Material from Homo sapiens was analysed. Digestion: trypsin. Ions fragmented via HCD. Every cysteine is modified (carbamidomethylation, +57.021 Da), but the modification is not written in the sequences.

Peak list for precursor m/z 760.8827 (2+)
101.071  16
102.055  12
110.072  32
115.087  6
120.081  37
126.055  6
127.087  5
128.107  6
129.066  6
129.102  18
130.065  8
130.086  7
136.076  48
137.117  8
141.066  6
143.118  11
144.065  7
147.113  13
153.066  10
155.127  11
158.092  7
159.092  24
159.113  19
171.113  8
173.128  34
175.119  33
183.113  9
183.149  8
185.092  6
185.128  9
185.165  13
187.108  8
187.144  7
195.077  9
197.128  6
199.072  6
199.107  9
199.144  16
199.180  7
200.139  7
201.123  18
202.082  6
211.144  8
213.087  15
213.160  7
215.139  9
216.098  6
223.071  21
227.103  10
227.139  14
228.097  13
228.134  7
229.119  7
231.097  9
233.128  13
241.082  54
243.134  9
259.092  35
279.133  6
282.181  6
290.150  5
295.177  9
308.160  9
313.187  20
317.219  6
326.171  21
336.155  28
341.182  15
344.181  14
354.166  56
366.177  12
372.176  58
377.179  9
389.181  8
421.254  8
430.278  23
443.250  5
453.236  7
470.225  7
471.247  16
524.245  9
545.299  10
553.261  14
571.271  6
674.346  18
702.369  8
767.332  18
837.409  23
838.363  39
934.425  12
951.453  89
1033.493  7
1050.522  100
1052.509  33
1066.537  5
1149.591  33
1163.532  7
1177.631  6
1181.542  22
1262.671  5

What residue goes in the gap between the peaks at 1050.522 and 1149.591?
The match is valine (V): gap 99.069, residue mass 99.068.

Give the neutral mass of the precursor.
The m/z less the proton mass (1.00728), all multiplied by 2, is 1519.751 Da.

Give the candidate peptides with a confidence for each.
- [Acetyl]-ESLVVNYEDLAAR (confidence 99%)

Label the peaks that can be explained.
1050.52: y9
951.45: y8
372.18: b3
354.17: b3-H2O
241.08: b2-H2O
136.08: imm(Y)
259.09: b2
173.13: int(SL-CO)
1149.59: y10
175.12: y1
430.28: y4
837.41: y7
313.19: int(VVN)
201.12: int(SL)
674.35: y6
471.25: b4
199.14: int(VV)
344.18: a3
185.17: int(LV-CO)
934.43: y8-NH3
102.06: imm(E)
545.30: y5
185.13: int(LA)
183.11: int(SL-H2O)
231.10: a2
377.18: int(VNY)
213.16: int(LV)
144.07: a1
453.24: b4-H2O
229.12: int(DL)
158.09: y1-NH3
1033.49: y9-NH3
443.25: a4
1262.67: y11

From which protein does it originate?
DNA replication licensing factor MCM2 (MCM2, P49736), residues 228 to 240.

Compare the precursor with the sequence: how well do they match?
A theoretical m/z of 760.8832 puts the error at -0.7 ppm.